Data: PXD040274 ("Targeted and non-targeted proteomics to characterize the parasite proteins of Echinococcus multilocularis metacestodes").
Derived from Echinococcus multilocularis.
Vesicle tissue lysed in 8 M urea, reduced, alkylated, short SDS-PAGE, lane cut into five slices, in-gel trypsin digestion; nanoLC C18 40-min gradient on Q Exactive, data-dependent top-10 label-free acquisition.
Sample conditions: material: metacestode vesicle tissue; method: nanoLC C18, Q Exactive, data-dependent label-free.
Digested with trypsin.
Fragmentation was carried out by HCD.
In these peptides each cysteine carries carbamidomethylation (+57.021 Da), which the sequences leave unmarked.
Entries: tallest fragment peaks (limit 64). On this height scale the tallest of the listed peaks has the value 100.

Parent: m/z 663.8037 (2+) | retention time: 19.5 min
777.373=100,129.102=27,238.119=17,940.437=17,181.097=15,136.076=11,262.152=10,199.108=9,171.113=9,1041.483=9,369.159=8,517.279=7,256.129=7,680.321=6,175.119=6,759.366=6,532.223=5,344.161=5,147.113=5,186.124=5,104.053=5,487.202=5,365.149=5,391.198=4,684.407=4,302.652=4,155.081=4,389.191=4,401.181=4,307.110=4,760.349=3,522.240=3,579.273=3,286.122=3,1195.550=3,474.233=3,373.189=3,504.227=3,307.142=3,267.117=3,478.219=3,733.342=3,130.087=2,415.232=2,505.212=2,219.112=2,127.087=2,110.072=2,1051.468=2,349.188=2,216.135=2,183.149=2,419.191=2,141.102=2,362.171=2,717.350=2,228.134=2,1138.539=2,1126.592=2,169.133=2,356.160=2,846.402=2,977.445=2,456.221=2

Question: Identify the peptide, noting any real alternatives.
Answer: MGPTYPTTSESR (prob. 99%)

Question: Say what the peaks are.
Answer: 175.119 [y1], 262.152 [y2], 391.198 [y3], 579.273 [y5], 680.321 [y6], 777.373 [y7], 389.191 [y7^2], 940.437 [y8], 1041.483 [y9], 1138.539 [y10], 1195.550 [y11], 286.122 [b3], 759.366 [y7-H2O], 760.349 [y7-NH3], 369.159 [b4-H2O], 532.223 [b5-H2O], 127.087 [internal GP-CO], 155.081 [internal GP], 171.113 [internal PT-CO], 181.097 [internal PT-H2O], 199.108 [internal PT], 238.119 [internal GPT-H2O], 256.129 [internal GPT], 344.161 [internal PTY-H2O], 362.171 [internal PTY], 419.191 [internal GPTY], 104.053 [imm. M], 136.076 [imm. Y]

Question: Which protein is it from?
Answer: Purine nucleoside phosphorylase (A0A068Y2G1), residues 193 to 204.